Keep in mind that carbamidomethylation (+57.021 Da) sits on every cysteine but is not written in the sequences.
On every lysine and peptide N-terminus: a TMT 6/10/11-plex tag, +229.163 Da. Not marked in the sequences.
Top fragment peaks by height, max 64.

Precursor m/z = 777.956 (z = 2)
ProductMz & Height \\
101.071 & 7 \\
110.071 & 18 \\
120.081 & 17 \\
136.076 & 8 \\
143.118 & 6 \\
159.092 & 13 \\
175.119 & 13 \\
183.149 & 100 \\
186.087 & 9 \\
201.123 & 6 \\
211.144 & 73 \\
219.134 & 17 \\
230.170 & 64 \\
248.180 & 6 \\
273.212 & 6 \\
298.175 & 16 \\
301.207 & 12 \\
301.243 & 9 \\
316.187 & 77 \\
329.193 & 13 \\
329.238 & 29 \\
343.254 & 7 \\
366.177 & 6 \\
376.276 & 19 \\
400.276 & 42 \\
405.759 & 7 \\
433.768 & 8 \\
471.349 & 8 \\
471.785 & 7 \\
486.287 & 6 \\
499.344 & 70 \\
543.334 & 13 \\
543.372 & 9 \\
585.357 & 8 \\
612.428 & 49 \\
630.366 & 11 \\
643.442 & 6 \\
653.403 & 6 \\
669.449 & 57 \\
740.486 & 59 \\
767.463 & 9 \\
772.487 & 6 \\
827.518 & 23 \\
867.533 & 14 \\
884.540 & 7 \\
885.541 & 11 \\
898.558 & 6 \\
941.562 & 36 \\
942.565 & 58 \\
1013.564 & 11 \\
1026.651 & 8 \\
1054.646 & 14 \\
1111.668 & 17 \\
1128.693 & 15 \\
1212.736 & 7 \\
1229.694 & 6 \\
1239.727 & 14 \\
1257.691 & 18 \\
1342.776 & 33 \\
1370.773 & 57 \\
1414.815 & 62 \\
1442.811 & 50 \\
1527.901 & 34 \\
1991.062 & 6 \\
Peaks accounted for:
ion	m/z
y2 +LS	219.134
y3 +P	316.187
b1 +V	329.238
b2 +A	400.276
b3 +V	499.344
b4 +L	612.428
b5 +G	669.449
b6 +A	740.486
b7 +S	827.518
b8 +G	884.540
b9 +G	941.562
b10 +I	1054.646
b11 +G	1111.668
b12 +Q	1239.727
y2-H2O	201.123
y3-H2O	298.175
a1	301.243
a3	471.349
a10	1026.651
imm. Q	101.071
intact tag	230.170
Suggested sequence: VAVLGASGGIGQPLS 99%
Formula: C66[13C]4H120N17[15N]O21 | Calculated monoisotopic mass: 1553.8980 Da | Cleavages seen: 13 of 14 | Taxon: Homo sapiens | Termini: one end was not made by the enzyme | Residues whose order the peaks leave open: L14-S15

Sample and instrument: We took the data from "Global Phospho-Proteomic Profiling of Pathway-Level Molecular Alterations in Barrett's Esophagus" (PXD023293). Biological source: Homo sapiens. Conditions of this sample: material: esophageal biopsy; multiplexed: Barrett's esophagus, paired adjacent normal and non-Barrett's control biopsies. The enzyme used for digestion was trypsin. Run on Q Exactive HF-X. The software merged each recognised isotope cluster into one peak at charge 1.